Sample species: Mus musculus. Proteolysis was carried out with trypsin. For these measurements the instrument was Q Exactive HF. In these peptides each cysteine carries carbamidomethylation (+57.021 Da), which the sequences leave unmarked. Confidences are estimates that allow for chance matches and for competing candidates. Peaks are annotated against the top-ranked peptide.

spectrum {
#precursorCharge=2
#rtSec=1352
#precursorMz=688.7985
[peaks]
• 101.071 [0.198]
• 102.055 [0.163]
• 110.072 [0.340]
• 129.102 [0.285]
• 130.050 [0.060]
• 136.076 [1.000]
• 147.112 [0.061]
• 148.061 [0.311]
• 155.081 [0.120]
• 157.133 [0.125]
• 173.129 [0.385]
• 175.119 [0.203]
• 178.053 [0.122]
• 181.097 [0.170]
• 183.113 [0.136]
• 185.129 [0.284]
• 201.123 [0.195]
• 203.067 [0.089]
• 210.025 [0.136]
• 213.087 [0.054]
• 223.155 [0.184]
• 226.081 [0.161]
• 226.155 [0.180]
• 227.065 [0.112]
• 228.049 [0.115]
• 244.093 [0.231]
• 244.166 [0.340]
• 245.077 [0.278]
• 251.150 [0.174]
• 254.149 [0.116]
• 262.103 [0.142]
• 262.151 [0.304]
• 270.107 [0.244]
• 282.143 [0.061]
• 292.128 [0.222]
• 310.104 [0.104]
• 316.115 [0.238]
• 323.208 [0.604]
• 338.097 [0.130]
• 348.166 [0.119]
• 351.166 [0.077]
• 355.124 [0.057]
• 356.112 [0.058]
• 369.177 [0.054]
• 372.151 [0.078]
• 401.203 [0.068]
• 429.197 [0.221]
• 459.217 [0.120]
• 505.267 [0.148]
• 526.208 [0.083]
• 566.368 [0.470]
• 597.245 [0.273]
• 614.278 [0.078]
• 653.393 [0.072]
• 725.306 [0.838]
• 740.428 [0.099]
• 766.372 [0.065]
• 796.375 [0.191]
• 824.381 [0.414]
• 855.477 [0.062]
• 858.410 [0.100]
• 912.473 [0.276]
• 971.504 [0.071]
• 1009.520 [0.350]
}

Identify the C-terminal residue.
That is glutamate (E).

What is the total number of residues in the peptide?
Peptide length = 11 residues.

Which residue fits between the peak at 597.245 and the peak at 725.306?
Measured gap 128.061 versus residue mass 128.059: a match to glutamine (Q).

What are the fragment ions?
| m/z | ion |
|---|---|
| 101.07 | imm. Q |
| 102.06 | imm. E |
| 110.07 | imm. H |
| 130.05 | y(1)-H2O |
| 136.08 | imm. Y |
| 148.06 | y(1) |
| 223.16 | a(2) |
| 244.09 | y(2)-H2O |
| 245.08 | y(2)-NH3 |
| 251.15 | b(2) |
| 262.10 | y(2) |
| 348.17 | b(3)-H2O |
| 372.15 | y(3)-H2O |
| 526.21 | b(4) |
| 597.25 | b(5) |
| 725.31 | b(6) |
| 796.38 | a(7) |
| 824.38 | b(7) |

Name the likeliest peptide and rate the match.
{"HIDCAQVYQNE": "high, 99%"}

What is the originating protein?
Aldo-keto reductase family 1 member B1 (Akr1b1, P45376), residues 42 to 52.

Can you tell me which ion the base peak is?
m/z 136.076 is identified as imm. Y, representing the immonium ion of tyrosine.

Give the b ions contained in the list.
b2, b4, b5, b6 and b7.